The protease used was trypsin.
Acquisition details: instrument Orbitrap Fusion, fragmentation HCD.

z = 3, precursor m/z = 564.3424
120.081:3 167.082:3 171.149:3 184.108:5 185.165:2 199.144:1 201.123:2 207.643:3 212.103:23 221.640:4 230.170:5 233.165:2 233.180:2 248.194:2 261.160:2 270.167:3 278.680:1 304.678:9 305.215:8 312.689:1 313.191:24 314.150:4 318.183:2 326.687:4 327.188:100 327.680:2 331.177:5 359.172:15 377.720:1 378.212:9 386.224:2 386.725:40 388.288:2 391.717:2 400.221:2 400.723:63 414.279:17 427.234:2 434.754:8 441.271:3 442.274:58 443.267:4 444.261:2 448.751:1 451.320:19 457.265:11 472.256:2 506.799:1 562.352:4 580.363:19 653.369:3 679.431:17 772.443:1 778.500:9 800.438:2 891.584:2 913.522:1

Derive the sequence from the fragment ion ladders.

With a charge of 3+, the precursor at m/z 564.3424 amounts to 1690.005 Da as a neutral molecule.

From the C-terminus, the y series, with water plus one proton (19.018) as its origin:
y1 451.320: +432.302 = K(+304.21)
y2 580.363: +129.043 = E
y3 679.431: +99.068 = V
y4 778.500: +99.069 = V
y5 891.584: +113.084 = L/I
Between the last y ion and the whole peptide (MH+): 799.43 = a gap (residues unknown)

b ions: N-terminus first, starting mass one proton (1.007):
b1 442.274: +441.267 = H with the terminal +304.21
b3 653.369: +211.095 = a gap (could be N + P, in either order)
b4 800.438: +147.069 = F
b5 913.522: +113.084 = L/I

Combined: (+304.21)-H[gap 211.095]FLVVEK(+304.21). These steps give only the mass of each gap. I and L are not distinguished.

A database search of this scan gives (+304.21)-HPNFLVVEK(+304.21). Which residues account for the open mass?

211.095 = PN (calculated 211.096)
Calculated mass 1690.006 Da; observed 1690.005 Da.

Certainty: very strong, 99%
Labelled peaks: 451.320 [y1] | 580.363 [y2] | 679.431 [y3] | 778.500 [y4] | 891.584 [y5] | 442.274 [b1] | 221.640 [b1^2] | 270.167 [b2^2] | 653.369 [b3] | 327.188 [b3^2] | 800.438 [b4] | 400.723 [b4^2] | 913.522 [b5] | 457.265 [b5^2] | 506.799 [b6^2] | 562.352 [y2-H2O] | 261.160 [b2-H2O^2] | 318.183 [b3-H2O^2] | 391.717 [b4-H2O^2] | 448.751 [b5-NH3^2] | 414.279 [a1] | 772.443 [a4] | 171.149 [int. VV-CO] | 184.108 [int. PN-CO] | 199.144 [int. VV] | 212.103 [int. PN] | 359.172 [int. PNF] | 441.271 [int. LVVE] | 472.256 [int. PNFL] | 120.081 [immonium F] | 305.215 [whole tag]